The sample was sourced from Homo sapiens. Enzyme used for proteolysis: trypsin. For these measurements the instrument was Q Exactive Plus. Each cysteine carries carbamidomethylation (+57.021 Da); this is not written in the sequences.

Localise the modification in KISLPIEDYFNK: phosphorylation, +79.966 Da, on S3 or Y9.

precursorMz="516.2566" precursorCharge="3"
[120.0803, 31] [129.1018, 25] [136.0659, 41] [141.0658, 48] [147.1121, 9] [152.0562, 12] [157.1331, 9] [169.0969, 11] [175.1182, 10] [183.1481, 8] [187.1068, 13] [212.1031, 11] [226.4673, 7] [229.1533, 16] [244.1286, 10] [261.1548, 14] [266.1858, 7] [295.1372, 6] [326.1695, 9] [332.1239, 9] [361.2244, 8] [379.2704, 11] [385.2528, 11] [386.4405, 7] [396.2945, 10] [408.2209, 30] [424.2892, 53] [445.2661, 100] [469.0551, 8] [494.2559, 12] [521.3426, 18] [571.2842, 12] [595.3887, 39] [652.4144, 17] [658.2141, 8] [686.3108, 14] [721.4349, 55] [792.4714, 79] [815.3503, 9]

Putting the modification on S3 matches y4 at 571.2842, y5 at 686.3108 and y6 at 815.3503; putting it on Y9 does not. The modification lies on S3, hence KIS[Phospho]LPIEDYFNK.

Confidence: 99%
Peak identities:
y1 +K: 147.11
y2 +N: 261.15
y3 +F: 408.22
y4 +Y: 571.28
y5 +D: 686.31
y6 +E: 815.35
y1-H2O: 129.10
y2-NH3: 244.13
b4-H3PO4: 424.29
b5-H3PO4: 521.34
imm F: 120.08